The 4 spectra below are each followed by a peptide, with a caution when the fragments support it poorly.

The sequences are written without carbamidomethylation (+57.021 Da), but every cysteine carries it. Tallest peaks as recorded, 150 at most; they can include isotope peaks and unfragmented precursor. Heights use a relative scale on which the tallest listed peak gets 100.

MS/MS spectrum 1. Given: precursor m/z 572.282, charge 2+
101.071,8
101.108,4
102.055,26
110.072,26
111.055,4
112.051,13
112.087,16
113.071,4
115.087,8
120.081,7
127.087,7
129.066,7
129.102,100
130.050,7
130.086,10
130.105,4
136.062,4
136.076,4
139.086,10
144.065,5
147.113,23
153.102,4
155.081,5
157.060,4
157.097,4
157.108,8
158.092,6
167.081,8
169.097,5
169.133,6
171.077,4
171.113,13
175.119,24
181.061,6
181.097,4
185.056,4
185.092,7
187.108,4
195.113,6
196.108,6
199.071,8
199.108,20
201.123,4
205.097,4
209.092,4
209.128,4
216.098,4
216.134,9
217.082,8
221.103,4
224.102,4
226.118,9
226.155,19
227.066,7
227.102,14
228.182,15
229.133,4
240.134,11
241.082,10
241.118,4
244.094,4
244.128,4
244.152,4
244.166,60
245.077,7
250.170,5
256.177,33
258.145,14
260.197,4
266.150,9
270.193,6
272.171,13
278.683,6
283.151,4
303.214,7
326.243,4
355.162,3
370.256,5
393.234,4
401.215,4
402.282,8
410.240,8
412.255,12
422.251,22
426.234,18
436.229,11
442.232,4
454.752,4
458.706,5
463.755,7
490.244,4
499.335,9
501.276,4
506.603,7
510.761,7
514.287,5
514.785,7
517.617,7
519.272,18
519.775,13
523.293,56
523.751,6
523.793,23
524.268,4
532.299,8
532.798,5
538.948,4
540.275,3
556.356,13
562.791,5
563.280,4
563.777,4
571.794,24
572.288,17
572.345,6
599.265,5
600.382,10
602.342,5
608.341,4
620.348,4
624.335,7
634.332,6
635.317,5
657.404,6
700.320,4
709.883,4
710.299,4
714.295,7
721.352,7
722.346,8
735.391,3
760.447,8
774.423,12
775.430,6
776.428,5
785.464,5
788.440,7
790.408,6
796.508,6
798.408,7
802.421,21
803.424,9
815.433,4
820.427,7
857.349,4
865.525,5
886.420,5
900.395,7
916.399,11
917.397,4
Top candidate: unassigned

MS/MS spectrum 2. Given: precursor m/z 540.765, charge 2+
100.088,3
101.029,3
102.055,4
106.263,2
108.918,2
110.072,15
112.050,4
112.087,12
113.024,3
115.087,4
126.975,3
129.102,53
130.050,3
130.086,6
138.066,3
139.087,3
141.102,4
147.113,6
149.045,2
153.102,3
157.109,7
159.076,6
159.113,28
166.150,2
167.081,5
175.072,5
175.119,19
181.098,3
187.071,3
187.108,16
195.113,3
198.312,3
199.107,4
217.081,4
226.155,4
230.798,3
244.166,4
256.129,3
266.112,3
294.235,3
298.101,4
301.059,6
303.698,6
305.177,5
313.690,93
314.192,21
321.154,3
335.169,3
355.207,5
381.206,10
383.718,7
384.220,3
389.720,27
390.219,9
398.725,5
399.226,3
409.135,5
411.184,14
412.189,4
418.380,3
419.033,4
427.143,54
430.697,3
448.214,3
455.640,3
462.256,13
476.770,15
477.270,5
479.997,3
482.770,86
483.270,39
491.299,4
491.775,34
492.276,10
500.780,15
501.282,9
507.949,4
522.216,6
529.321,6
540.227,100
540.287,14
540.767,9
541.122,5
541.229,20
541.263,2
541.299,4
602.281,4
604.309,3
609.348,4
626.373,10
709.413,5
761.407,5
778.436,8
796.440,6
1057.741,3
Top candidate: SVST(+79.97)PPRTR
Confidence: 98%
Fragment assignments: 175.12 = y_1 +R | 529.32 = y_4 +PRT | 626.37 = y_5 +P | 313.69 = y_5²⁺ | 187.11 = b_2 +SV | 157.11 = y_1-H2O | 609.35 = y_5-NH3 | 305.18 = y_5-NH3²⁺ | 709.41 = y_6-H3PO4 | 355.21 = y_6-H3PO4²⁺ | 796.44 = y_7-H3PO4 | 398.73 = y_7-H3PO4²⁺ | 256.13 = b_3-H2O | 159.11 = a_2 | 491.78 = precursor-H3PO4²⁺ | 540.77 = precursor²⁺ | 112.09 = R-NH3 immonium | 314.19 = y_5²⁺ isotope | 399.23 = y_7-H3PO4²⁺ isotope | 492.28 = precursor-H3PO4²⁺ isotope | 541.26 = precursor²⁺ isotope

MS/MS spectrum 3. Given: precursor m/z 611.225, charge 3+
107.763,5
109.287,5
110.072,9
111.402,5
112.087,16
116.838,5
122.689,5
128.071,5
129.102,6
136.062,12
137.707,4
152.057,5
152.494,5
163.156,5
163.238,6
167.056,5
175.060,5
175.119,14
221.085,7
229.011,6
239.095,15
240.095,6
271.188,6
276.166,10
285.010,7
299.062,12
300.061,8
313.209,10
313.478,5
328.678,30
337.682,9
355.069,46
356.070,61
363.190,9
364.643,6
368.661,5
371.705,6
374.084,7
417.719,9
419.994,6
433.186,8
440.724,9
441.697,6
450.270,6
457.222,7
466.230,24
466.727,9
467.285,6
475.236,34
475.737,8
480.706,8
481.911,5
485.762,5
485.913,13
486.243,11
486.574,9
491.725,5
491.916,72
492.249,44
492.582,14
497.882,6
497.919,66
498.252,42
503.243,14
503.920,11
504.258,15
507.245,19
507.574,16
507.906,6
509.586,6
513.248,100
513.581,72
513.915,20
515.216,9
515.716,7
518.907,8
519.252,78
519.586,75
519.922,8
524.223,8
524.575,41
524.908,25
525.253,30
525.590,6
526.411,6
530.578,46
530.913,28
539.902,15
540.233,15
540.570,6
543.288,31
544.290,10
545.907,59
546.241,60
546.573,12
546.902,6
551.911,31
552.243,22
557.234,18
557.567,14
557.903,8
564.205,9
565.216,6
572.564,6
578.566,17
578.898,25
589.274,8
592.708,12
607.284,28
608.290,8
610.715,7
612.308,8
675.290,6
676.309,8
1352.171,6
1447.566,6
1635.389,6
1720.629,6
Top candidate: no confident match

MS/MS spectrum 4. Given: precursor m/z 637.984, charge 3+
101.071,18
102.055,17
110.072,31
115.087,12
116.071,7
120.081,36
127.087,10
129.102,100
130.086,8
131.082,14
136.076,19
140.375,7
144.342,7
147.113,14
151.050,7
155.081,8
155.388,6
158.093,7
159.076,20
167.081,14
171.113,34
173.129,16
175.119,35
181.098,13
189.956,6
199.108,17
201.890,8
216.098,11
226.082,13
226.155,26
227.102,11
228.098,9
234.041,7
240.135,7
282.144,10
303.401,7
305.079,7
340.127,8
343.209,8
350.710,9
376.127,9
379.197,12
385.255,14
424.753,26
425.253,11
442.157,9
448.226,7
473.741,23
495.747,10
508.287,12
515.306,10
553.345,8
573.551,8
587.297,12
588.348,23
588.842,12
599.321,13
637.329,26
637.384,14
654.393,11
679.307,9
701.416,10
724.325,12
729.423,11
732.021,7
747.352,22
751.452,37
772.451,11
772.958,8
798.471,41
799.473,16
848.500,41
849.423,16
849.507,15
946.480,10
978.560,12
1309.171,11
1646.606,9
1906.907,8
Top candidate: none found

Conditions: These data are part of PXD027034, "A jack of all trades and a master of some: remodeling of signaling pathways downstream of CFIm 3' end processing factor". Sampled organism(s): Homo sapiens. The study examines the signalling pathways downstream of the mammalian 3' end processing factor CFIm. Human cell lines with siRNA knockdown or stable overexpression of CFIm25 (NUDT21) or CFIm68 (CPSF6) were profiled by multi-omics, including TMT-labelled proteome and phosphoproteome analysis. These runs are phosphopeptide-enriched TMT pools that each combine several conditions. Instrument: Q Exactive HF.